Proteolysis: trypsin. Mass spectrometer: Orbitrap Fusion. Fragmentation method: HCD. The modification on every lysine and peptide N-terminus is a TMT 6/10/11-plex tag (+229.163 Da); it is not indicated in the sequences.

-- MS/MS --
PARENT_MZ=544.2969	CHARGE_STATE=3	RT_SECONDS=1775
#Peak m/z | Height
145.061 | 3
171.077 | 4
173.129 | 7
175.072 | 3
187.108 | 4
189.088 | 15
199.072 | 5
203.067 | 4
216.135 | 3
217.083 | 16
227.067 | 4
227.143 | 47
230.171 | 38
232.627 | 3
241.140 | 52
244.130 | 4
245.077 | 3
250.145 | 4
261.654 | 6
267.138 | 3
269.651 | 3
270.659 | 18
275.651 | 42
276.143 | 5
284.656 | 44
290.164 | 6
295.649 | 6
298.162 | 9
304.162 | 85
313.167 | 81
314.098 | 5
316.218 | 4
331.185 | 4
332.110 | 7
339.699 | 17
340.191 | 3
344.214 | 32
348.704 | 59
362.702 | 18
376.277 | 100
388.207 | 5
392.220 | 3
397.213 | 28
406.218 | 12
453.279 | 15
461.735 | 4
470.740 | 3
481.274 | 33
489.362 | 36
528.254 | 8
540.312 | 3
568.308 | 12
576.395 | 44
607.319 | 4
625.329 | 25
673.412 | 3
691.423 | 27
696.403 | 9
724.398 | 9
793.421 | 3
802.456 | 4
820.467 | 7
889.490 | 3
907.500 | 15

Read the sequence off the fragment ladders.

Precursor m/z 544.2969, charge 3+, neutral mass 1629.869 Da.

y ions read from the C-terminal end; the starting point is water plus a proton (19.018):
y1 376.277: +357.259 = K(+229.16)
y2 489.362: +113.085 = L/I
y3 576.395: +87.033 = S
y4 691.423: +115.028 = D
y5 820.467: +129.044 = E
y6 907.500: +87.033 = S
Delta mass, final y ion to intact peptide (MH+): 723.38 = a gap of unknown composition

From the N-terminus, the b series, with one proton (1.007) as its origin:
b1 344.214: +343.207 = N with the terminal +229.16
b2 481.274: +137.060 = H
b3 568.308: +87.034 = S
b4 625.329: +57.021 = G
b5 724.398: +99.069 = V

Sequence matched: NHSGVSEDSLK (theoretical mass 1629.873 Da). These steps cannot tell L from I.

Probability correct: 99%
Peak annotations:
* 145.061 = int SG
* 175.072 = int DS-CO
* 187.108 = int VS
* 189.088 = int SE-CO
* 199.072 = int SE-H2O
* 203.067 = int DS
* 217.083 = int SE
* 227.067 = int ED-H2O
* 230.171 = cleaved tag
* 232.627 = b2-NH3++
* 241.140 = b2++
* 244.130 = int SGV
* 245.077 = int ED
* 275.651 = b3-H2O++
* 276.143 = b3-NH3++
* 284.656 = b3++
* 304.162 = b4-H2O++
* 313.167 = b4++
* 314.098 = int SED-H2O
* 316.218 = a1
* 332.110 = int SED
* 344.214 = b1
* 362.702 = b5++
* 376.277 = y1
* 397.213 = b6-H2O++
* 406.218 = b6++
* 453.279 = a2
* 461.735 = b7-H2O++
* 470.740 = b7++
* 481.274 = b2
* 489.362 = y2
* 528.254 = b8++
* 540.312 = a3
* 568.308 = b3
* 576.395 = y3
* 607.319 = b4-H2O
* 625.329 = b4
* 673.412 = y4-H2O
* 691.423 = y4
* 696.403 = a5
* 724.398 = b5
* 793.421 = b6-H2O
* 802.456 = y5-H2O
* 820.467 = y5
* 889.490 = y6-H2O
* 907.500 = y6